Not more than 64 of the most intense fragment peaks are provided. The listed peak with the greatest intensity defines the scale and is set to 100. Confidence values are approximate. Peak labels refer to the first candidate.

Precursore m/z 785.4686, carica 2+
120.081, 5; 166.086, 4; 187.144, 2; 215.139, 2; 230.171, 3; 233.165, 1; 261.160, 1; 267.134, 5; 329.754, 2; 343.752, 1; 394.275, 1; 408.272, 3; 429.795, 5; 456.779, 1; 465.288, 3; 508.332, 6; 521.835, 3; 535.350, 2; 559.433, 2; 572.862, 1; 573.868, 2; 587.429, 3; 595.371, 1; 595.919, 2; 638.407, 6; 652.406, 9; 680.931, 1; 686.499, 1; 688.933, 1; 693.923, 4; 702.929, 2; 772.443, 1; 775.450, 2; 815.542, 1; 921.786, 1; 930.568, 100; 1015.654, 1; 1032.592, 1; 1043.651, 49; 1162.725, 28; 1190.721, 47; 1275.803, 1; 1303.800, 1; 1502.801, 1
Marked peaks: {"y1 +F": 166.086, "y2 +T": 267.134, "b1 +[+229.1629]-K[+229.1629]": 587.429, "b2 +V": 686.499, "b3 +E": 815.542, "b4 +D": 930.568, "b5 +L": 1043.651, "b6 +F": 1190.721, "b7 +L": 1303.800, "b7²⁺": 652.406, "b8²⁺ +T": 702.929, "b4-H2O²⁺": 456.779, "b8-H2O²⁺": 693.923, "a1": 559.433, "a5": 1015.654, "a6": 1162.725, "a7": 1275.803, "int LT-CO": 187.144, "int LT": 215.139, "int LF-CO": 233.165, "int LF": 261.160, "F immonium": 120.081, "tag ion": 230.171}
Call: [+229.1629]-K[+229.1629]VEDLFLTF, 99%
Molecular formula: C70[13C]8H122N12[15N]2O19
Matched intensity: 86%
Bond coverage: 8 of 8
Specificity: one end was not made by the enzyme
Order not fixed by the main ion series: none

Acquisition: Species: Canis lupus familiaris. Conditions of this sample: strain: MDCK-II. Protein digestion was performed with trypsin. Acquisition instrument: Orbitrap Fusion Lumos.